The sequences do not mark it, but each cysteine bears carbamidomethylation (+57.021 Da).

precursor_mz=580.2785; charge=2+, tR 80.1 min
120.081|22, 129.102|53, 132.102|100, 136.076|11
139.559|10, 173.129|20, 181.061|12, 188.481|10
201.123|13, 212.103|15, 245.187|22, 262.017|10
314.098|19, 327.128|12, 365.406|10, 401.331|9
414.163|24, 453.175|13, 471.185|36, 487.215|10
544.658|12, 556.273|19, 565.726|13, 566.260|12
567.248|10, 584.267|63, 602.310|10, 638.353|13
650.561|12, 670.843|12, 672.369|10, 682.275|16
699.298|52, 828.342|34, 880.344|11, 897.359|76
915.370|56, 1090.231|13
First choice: DPNSGLDESIL [99%]
Modified residues: none | Formula: C48H78N12O21 | Explained intensity: 68% | Backbone bonds with an ion: 8 of 10 | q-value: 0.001 | Specificity: one end was not made by the enzyme
Marked peaks:
132.102 → y1
897.359 → b9-H2O
584.267 → b6
915.370 → b9
699.298 → b7
471.185 → b5
828.342 → b8
414.163 → b4
245.187 → y2
173.129 → internal-SI-CO
556.273 → a6
682.275 → b7-NH3
212.103 → internal-PN
453.175 → b5-H2O
201.123 → internal-SI
566.260 → b6-H2O
327.128 → b3
567.248 → b6-NH3

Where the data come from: The proteins had been digested by Asp-N. Fragmentation: HCD; instrument: Orbitrap Exploris 480.